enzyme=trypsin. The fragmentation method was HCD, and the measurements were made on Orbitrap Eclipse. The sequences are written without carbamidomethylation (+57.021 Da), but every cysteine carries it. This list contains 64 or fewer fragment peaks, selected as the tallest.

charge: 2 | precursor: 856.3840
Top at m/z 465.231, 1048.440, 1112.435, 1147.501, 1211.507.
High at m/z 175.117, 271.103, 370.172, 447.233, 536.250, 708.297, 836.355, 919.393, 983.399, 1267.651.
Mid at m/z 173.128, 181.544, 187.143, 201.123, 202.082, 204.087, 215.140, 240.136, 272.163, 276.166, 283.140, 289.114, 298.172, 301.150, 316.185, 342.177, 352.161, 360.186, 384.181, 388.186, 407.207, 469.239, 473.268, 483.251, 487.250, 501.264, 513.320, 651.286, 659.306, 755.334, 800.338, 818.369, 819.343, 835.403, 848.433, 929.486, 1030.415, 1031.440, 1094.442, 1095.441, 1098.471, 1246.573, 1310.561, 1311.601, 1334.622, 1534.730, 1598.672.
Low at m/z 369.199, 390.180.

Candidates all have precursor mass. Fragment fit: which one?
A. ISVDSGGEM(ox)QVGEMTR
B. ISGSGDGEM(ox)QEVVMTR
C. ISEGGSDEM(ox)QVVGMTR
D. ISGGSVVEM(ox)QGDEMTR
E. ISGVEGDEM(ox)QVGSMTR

D, peptide ISGGSVVEM(ox)QGDEMTR.

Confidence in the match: 99%
Annotation: 173.128 -> a2 | 175.117 -> y1 | 201.123 -> b2 | 202.082 -> int(SGG) | 240.136 -> b3-H2O | 276.166 -> y2 | 289.114 -> int(SGGS) | 301.150 -> int(GGSV) | 384.181 -> b5-H2O | 390.180 -> y3-NH3 | 407.207 -> y3 | 473.268 -> a6 | 483.251 -> b6-H2O | 501.264 -> b6 | 536.250 -> y4 | 651.286 -> y5 | 708.297 -> y6 | 836.355 -> y7 | 919.393 -> y8-CH4SO | 983.399 -> y8 | 1048.440 -> y9-CH4SO | 1112.435 -> y9 | 1147.501 -> y10-CH4SO | 1211.507 -> y10 | 1246.573 -> y11-CH4SO | 1310.561 -> y11 | 1598.672 -> y15